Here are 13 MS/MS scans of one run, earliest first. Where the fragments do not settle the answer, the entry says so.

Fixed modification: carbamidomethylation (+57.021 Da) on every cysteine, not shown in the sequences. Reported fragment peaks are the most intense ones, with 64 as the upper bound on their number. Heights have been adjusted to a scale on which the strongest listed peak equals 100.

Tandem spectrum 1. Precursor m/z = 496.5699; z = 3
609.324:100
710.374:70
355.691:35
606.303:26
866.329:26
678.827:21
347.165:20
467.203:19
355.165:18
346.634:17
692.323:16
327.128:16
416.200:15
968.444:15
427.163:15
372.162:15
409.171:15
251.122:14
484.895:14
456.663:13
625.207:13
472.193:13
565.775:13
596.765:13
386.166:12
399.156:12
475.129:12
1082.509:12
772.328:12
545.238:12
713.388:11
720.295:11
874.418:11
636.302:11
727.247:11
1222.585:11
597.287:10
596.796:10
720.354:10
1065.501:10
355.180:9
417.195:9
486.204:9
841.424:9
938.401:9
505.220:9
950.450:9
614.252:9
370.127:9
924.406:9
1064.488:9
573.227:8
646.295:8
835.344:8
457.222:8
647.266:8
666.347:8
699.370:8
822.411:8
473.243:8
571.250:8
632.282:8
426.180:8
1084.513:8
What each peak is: 355.691 y6++; 596.796 y10-H2O++; 597.287 y10-NH3++; 609.324 y5+; 678.827 y11-NH3++; 710.374 y6+; 950.450 y8-H2O+; 968.444 y8+; 1064.488 y9-H2O+; 1082.509 y9+
Hits:
- NYKNEETGEIYK [good]

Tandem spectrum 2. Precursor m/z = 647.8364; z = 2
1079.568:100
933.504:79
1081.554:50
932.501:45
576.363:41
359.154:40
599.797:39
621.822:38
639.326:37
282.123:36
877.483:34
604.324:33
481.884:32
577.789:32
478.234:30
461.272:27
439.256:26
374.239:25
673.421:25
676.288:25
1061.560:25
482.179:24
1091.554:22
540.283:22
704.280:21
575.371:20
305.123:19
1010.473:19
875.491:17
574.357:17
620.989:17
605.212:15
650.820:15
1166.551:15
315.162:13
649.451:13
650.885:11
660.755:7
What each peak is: 359.154 int GSDV; 461.272 y4+; 540.283 y10++; 574.357 y5+; 604.324 y11++; 605.212 b6-NH3+; 639.326 precursor-NH3++; 673.421 y6+; 704.280 b7-NH3+; 875.491 y8+; 932.501 y9+; 1061.560 y10-H2O+; 1079.568 y10+
Hits:
- SQFGSDVLEGKK [firm]

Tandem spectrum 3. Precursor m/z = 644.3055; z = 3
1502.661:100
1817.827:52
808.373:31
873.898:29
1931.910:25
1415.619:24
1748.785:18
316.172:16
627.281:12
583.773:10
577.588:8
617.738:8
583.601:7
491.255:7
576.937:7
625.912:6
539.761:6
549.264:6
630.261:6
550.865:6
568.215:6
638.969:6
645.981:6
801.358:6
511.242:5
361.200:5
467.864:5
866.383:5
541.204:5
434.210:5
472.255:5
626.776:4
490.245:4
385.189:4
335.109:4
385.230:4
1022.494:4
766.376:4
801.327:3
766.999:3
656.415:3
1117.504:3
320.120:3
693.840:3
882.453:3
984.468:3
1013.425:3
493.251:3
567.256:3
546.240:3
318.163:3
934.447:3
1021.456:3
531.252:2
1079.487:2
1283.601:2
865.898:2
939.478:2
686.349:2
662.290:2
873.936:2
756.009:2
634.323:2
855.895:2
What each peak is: 316.172 b3+; 490.245 y4+; 511.242 y10++; 539.761 y11++; 626.776 y13++; 662.290 y6+; 766.376 b7+; 808.373 y16++; 873.898 y17++; 934.447 y9+; 1415.619 y14+; 1502.661 y15+; 1817.827 y18+
Hits:
- IAMLSYSSGSSGKGDEVDK [firm]

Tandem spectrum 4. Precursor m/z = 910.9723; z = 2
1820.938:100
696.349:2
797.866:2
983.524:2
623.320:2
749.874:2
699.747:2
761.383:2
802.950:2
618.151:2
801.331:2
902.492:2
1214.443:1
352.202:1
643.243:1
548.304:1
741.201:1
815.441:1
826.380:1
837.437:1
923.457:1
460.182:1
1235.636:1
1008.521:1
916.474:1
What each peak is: 548.304 y6+; 749.874 b15-H2O++; 815.441 b7+; 983.524 b9-H2O+; 1820.938 precursor+
Hits:
- TRTDILDSVGNTTAATGK [tentative]

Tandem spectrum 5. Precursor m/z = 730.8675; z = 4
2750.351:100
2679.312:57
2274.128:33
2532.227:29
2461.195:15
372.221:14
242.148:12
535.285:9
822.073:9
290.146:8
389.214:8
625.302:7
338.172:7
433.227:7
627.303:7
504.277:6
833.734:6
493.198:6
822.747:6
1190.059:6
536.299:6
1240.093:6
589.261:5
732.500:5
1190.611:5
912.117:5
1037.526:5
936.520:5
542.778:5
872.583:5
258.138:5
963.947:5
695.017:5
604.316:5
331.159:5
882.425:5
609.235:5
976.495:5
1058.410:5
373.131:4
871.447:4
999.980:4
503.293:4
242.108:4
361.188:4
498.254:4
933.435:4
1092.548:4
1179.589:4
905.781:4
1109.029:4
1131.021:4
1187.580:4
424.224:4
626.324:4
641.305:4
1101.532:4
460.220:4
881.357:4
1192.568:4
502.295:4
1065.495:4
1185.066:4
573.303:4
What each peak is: 242.148 b3+; 290.146 int AFA; 331.159 int SDK; 372.221 y3+; 389.214 b4+; 498.254 y8-NH3++; 535.285 y4+; 641.305 int PKHDY; 1092.548 y18-H2O++; 1101.532 y18++; 1185.066 b22-NH3++; 1187.580 y20++; 2461.195 y21+; 2532.227 y22+; 2679.312 y23+; 2750.351 y24+
Hits:
- AVAFASTAESDKQLVFENPKHDYPQK [good]

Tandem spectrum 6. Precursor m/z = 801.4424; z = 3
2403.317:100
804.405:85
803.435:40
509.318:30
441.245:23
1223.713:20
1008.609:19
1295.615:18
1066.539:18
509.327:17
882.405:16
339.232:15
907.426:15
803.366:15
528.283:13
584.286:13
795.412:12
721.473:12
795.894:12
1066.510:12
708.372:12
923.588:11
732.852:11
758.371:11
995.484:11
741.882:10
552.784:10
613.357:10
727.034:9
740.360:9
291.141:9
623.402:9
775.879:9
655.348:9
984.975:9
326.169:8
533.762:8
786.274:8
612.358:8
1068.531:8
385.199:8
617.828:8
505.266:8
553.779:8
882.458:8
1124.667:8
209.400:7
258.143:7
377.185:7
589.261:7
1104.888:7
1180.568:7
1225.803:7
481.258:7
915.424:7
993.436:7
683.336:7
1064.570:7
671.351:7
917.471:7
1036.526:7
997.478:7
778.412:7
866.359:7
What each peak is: 509.318 y4+; 533.762 b9++; 612.358 y11++; 721.473 y6+; 732.852 b13-NH3++; 775.879 b14-H2O++; 882.405 b7+; 882.458 b16-NH3++; 995.484 b8+; 1008.609 y9+; 1064.570 b19++; 1066.510 b9+; 1223.713 y11+
Hits:
- KFDFDTQIALTNSSIVIPHKK [good]

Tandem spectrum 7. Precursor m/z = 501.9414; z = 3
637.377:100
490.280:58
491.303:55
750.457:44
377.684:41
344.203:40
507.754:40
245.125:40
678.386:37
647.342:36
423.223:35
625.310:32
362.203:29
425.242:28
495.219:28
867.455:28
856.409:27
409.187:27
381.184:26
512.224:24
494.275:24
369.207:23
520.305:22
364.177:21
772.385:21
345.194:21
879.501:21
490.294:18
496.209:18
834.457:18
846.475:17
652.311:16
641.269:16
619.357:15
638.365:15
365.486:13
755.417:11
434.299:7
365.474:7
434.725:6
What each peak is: 369.207 a3+; 377.684 b6++; 490.294 y4+; 494.275 int KHDL; 495.219 int HDLE; 507.754 b8++; 512.224 b4+; 625.310 b5+; 637.377 y5+; 750.457 y6+; 867.455 b7+; 879.501 y7+
Hits:
- MKHDLELFPFVK [good]

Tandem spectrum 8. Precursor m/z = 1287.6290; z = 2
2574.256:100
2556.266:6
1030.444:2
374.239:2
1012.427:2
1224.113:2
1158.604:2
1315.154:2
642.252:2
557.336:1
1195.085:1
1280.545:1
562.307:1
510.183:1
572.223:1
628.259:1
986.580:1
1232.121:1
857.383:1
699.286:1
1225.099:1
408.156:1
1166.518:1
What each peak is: 374.239 y3+; 572.223 b5+; 1012.427 b10-H2O+; 1030.444 b10+; 1158.604 y10+; 2574.256 precursor+
Hits:
- ENAQENTSGVTALTDEQLLDAVQK [tentative]

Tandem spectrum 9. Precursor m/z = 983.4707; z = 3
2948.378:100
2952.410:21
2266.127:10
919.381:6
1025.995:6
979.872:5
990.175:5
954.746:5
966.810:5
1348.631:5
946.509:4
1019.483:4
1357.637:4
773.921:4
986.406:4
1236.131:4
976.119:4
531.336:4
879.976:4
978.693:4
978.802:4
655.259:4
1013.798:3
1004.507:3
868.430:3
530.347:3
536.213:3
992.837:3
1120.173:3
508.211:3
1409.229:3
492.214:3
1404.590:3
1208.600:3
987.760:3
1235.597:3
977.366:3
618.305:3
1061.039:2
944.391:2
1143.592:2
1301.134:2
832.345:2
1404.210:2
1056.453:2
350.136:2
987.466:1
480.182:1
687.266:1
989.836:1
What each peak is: 350.136 b3+; 530.347 y4+; 879.976 y15++; 944.391 b8+; 1235.597 y21++; 1348.631 y23-H2O++; 1357.637 y23++; 1404.590 b12+; 2266.127 y19+; 2948.378 precursor+
Hits:
- AYDEGFFNDMITPFNGLEKDNNLRK [good]

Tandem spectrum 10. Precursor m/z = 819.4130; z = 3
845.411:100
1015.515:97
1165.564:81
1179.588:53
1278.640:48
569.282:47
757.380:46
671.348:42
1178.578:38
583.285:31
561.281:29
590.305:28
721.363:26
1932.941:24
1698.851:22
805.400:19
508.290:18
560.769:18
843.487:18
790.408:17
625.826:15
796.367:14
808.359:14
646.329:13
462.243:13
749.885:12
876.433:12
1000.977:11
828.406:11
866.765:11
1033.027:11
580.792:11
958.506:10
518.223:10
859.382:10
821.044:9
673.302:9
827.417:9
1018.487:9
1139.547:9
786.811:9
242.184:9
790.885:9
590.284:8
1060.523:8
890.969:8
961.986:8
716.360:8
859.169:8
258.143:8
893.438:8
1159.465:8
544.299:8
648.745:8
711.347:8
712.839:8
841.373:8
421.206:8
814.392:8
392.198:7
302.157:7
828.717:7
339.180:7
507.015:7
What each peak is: 242.184 b2+; 258.143 int GLS; 421.206 int YGLS; 508.290 y4+; 580.792 y10-H2O++; 583.285 b10++; 646.329 y11++; 671.348 y5+; 711.347 y12-NH3++; 712.839 b12-NH3++; 721.363 b12++; 790.408 b7+; 827.417 y7-H2O+; 845.411 y7+; 893.438 b16++; 958.506 y8+; 1015.515 y9+; 1018.487 b9+; 1165.564 b10+; 1178.578 y10+; 1179.588 y10+ isotope; 1278.640 b11+; 1698.851 b15+
Hits:
- IKGDYNVNNFIYGLSSYIGYR [firm]

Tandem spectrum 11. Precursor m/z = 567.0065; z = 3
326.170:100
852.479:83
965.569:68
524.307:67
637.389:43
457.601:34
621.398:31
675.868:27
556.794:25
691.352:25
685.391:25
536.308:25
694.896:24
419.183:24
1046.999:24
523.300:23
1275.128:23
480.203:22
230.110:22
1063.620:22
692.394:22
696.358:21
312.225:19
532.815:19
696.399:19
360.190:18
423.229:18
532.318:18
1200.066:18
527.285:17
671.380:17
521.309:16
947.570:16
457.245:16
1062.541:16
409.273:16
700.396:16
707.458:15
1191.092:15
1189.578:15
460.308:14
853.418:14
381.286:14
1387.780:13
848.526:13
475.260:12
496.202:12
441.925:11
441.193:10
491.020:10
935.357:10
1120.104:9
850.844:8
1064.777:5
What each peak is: 312.225 b3+; 326.170 int IPD; 381.286 a4+; 409.273 b4+; 460.308 y4+; 480.203 int YTQS; 523.300 y9-NH3++; 524.307 b5+; 536.308 int PDLPI; 637.389 b6+; 685.391 y12-H2O++; 852.479 y7+; 947.570 y8-H2O+; 965.569 y8+; 1387.780 y12+
Hits:
- VVIPDLPIYTQSILK [firm]

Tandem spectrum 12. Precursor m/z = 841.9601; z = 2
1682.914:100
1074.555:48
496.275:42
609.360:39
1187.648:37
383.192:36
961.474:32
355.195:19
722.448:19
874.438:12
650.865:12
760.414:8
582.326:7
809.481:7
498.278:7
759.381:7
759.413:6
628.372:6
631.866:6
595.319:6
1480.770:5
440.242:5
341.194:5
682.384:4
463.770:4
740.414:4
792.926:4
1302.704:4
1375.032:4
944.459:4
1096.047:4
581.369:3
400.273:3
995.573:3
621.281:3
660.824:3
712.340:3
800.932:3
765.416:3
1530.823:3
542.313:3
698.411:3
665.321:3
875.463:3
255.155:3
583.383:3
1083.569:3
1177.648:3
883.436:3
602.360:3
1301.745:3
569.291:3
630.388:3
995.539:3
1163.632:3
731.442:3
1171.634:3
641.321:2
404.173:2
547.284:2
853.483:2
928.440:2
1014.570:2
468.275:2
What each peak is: 341.194 y3+; 355.195 a4+; 383.192 b4+; 496.275 b5+; 581.369 a6+; 609.360 b6+; 650.865 y12++; 698.411 y13-H2O++; 722.448 b7+; 759.413 y7+; 809.481 b8+; 874.438 y8+; 944.459 y9-NH3+; 961.474 y9+; 1074.555 y10+; 1177.648 b12-H2O+; 1187.648 y11+; 1682.914 precursor+
Hits:
- [Gln->pyro-Glu]-QSAILLLSDGTIFHGK [good]

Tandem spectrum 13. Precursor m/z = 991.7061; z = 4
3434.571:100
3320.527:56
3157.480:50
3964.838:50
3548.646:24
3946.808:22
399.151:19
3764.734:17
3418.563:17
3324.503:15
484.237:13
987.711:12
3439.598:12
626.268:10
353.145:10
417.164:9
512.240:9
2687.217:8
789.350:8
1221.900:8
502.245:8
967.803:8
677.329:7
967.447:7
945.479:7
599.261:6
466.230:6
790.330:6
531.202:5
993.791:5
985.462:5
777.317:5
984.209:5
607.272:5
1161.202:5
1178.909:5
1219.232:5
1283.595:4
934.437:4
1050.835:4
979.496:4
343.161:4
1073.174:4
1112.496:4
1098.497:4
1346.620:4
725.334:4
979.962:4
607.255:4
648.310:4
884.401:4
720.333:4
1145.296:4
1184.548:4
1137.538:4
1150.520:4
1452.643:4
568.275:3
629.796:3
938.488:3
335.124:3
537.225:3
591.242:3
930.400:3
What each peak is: 343.161 int DIN; 399.151 b4-H2O+; 417.164 b4+; 466.230 y4-H2O+; 484.237 y4+; 512.240 b5-H2O+; 568.275 y10++; 626.268 b6-H2O+; 677.329 y12++; 789.350 b7-H2O+; 790.330 b7-NH3+; 934.437 y24+++; 967.447 y25+++; 2687.217 y23+; 3157.480 y28+; 3320.527 y29+; 3434.571 y30+
Hits:
- EATDINYDAAVNYMLDHIETMSIFAGTHNELSSYK [good]

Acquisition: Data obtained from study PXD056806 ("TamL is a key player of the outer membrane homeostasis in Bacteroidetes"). The sample analysed here came from Flavobacterium johnsoniae. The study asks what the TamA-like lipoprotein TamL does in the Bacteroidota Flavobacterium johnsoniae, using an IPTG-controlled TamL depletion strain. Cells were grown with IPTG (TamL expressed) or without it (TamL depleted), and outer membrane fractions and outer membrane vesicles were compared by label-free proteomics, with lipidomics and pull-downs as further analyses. Sample details: medium: CYE medium. Protein digestion was performed with trypsin. Acquisition instrument: timsTOF Pro.